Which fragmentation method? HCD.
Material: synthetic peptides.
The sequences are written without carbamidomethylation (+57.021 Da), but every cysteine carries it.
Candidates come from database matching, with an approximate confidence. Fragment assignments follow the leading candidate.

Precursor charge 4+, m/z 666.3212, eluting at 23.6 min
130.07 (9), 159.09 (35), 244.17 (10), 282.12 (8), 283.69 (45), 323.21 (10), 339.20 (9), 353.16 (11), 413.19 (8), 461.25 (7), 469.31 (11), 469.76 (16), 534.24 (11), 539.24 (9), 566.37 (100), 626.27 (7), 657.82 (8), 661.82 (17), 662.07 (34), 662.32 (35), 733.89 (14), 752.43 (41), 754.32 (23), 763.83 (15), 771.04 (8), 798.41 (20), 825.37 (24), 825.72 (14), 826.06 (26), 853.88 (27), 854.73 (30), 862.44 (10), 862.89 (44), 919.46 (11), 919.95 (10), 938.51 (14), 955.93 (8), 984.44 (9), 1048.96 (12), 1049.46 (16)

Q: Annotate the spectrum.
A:
244.17	y2
469.31	y4
566.37	y5
283.69	y5++
752.43	y7
938.51	y8
469.76	y8++
733.89	y13++
798.41	y14++
862.44	y15++
919.46	y16++
282.12	b3
353.16	b4
539.24	b5
626.27	b6
754.32	b8
825.37	b9
413.19	b9++
534.24	b11++
763.83	b15++
862.89	b17++
955.93	b18++
984.44	b19++
1048.96	b20++
339.20	y6-H2O++
461.25	y8-NH3++
1049.46	b11-H2O
853.88	b17-H2O++
661.82	parent-H2O++++
662.07	parent-NH3++++
323.21	internal PPK
159.09	immonium W
662.32	parent-NH3++++ isotope

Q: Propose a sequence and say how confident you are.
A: SGHAWSGAANQEDKSPTWGEPPKPK (prob. 0.99)

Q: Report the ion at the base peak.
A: The annotation at m/z 566.37 is y5, which stands for the last 5 residues (PPKPK), charge 1+.

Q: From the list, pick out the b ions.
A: b3, b4, b5, b6, b8, b9, b11, b15, b17, b18, b19 and b20.

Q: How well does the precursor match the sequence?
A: Expected m/z 666.3216; deviation -0.6 ppm.